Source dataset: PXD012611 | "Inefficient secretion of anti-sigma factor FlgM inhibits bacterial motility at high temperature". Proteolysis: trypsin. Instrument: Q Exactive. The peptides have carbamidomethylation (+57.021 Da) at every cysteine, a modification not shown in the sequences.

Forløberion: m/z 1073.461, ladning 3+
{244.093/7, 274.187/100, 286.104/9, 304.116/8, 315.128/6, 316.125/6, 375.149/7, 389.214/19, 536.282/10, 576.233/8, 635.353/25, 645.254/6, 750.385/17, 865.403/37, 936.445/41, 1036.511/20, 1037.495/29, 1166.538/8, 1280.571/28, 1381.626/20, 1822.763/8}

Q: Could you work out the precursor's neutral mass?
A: 3217.361 Da, found by subtracting 1.00728 from the m/z and multiplying the difference by 3.

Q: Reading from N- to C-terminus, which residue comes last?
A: R = arginine.

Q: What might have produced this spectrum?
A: SSEAGGSSSFASNNIYDYTNETAN(+0.98)DVFDVR [99%]

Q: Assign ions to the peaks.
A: 274.187 y2, 389.214 y3, 536.282 y4, 635.353 y5, 750.385 y6, 865.403 y7, 936.445 y8, 1037.495 y9, 1166.538 y10, 1280.571 y11, 1381.626 y12, 1822.763 y15, 304.116 b3, 375.149 b4, 576.233 b7, 286.104 b3-H2O, 645.254 b8-H2O, 244.093 int. NE, 315.128 int. EAGG, 316.125 int. SNN

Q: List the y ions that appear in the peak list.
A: y2, y3, y4, y5, y6, y7, y8, y9, y10, y11, y12 and y15.